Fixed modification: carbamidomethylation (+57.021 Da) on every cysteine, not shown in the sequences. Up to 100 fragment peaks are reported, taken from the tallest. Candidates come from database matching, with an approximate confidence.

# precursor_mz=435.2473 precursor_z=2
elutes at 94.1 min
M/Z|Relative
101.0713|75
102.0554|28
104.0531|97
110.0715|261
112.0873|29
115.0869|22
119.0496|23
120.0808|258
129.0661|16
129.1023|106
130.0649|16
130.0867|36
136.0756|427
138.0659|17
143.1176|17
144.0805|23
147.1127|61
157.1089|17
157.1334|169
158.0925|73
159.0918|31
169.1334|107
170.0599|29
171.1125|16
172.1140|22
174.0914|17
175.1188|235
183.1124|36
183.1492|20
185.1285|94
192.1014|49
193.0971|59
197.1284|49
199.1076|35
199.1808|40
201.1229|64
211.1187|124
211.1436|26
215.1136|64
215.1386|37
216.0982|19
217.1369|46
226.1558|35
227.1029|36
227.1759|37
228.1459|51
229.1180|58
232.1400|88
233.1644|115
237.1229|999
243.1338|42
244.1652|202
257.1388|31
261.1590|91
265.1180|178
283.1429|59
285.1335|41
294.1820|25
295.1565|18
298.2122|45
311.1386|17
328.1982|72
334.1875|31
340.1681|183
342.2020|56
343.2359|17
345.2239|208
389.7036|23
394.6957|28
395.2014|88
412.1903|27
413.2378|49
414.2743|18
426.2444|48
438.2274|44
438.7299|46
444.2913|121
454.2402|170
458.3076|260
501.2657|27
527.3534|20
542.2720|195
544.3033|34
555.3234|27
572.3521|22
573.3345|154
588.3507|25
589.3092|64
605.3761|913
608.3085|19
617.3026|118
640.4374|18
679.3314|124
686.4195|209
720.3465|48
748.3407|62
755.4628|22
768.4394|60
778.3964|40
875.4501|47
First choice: TYFLLGR
How sure: almost certain, 99%
Mods: none
Calculated monoisotopic mass: 868.4807 Da
Explained intensity: 49%
Backbone bonds with an ion: 6 of 6
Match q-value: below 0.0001
Residues whose order the peaks leave open: none
Fragment ions: immonium R-NH3 112.0873; immonium F 120.0808; immonium Y 136.0756; internal-LG-CO 143.1176; y1-H2O+ 157.1089; y1-NH3+ 158.0925; internal-LG 171.1125; y1+ 175.1188; internal-LL-CO 199.1808; y2-NH3+ 215.1136; internal-LL 227.1759; y2+ 232.1400; internal-FL-CO 233.1644; a2+ 237.1229; internal-FL 261.1590; b2+ 265.1180; internal-YF-CO 283.1429; internal-YF 311.1386; y3-NH3+ 328.1982; y3+ 345.2239; b3+ 412.1903; parent-H2O++ 426.2444; y4+ 458.3076; y5-NH3+ 588.3507; y5+ 605.3761; y6+ 768.4394
Another precursor seems to contribute: ALLEVLGR, 2+, precursor 435.77. Ions: b2+ 185.1285; b3+ 298.2122; y4+ 444.2913; y5+ 573.3345; y6+ 686.4195

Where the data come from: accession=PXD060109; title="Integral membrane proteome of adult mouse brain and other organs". The biological source of the sample is Mus musculus. The proteins had been digested by trypsin.